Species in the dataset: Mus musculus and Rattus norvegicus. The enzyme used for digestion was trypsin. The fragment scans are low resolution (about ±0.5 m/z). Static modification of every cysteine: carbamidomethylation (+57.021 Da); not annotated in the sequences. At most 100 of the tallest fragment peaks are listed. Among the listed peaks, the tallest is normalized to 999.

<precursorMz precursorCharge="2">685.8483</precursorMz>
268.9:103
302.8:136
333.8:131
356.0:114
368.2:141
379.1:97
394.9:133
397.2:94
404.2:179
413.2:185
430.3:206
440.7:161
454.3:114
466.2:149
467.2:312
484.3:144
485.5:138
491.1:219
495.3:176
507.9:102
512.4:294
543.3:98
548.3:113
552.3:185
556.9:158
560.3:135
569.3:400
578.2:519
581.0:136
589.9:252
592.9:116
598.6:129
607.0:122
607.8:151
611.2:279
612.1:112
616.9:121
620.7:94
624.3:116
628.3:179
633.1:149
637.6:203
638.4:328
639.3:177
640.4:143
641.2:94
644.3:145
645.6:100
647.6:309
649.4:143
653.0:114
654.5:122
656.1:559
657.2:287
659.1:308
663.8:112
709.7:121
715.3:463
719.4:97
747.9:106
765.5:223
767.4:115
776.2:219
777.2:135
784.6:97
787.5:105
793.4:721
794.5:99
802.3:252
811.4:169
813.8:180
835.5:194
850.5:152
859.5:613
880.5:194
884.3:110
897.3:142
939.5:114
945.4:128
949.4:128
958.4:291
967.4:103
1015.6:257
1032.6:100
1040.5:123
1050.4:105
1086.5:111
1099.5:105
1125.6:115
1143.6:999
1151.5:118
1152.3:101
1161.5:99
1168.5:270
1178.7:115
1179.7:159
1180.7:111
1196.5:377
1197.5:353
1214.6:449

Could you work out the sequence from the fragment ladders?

From precursor m/z 685.8483 and charge 2+, the neutral mass comes to 1369.682 Da.

From the C-terminus, the y series, with water plus one proton (19.018) as its origin:
y ion 404.2: +385.2 = an unresolved gap
y ion 491.1: +86.9 = S
y ion 578.2: +87.1 = S
y ion 715.3: +137.1 = H
y ion 802.3: +87.0 = S
y ion 859.5: +57.2 = G
y ion 958.4: +98.9 = V
y ion 1015.6: +57.2 = G
y ion 1086.5: +70.9 = A
y ion 1143.6: +57.1 = G
y ion 1214.6: +71.0 = A
The last y ion falls 156.1 short of MH+, which corresponds to R

b ions in order from the N-terminus, measured from a proton (1.007):
b ion 356.0: +355.0 = an unresolved gap
b ion 413.2: +57.2 = G
b ion 512.4: +99.2 = V
b ion 569.3: +56.9 = G
b ion 656.1: +86.8 = S
b ion 793.4: +137.3 = H
b ion 880.5: +87.1 = S
b ion 967.4: +86.9 = S
b ion 1196.5: +229.1 = a mass that would fit D + N, or K/Q + T
Remaining mass between the last b ion and MH+ - H2O: 156.2 = R

From these steps alone: RAGAGVGSHSS[229.1 Da]R.

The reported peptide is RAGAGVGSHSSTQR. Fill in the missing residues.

229.1 = TQ (calculated 229.106)
Its calculated mass is 1369.681 Da, and the precursor gives 1369.682.

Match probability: 0.99
Matched peaks: 404.2 is y3 +TQR; 491.1 is y4 +S; 578.2 is y5 +S; 715.3 is y6 +H; 802.3 is y7 +S; 859.5 is y8 +G; 430.3 is y8²⁺; 958.4 is y9 +V; 1015.6 is y10 +G; 1086.5 is y11 +A; 1143.6 is y12 +G; 1214.6 is y13 +A; 356.0 is b4; 413.2 is b5 +G; 512.4 is b6 +V; 569.3 is b7 +G; 656.1 is b8 +S; 793.4 is b9 +H; 880.5 is b10 +S; 967.4 is b11 +S; 1196.5 is b13 +TQ; 495.3 is b6-NH3; 638.4 is b8-H2O; 949.4 is b11-H2O; 1050.4 is b12-H2O; 484.3 is a6 or b11²⁺; 657.2 is b8 M+1; 794.5 is b9 M+1; 1197.5 is b13 M+1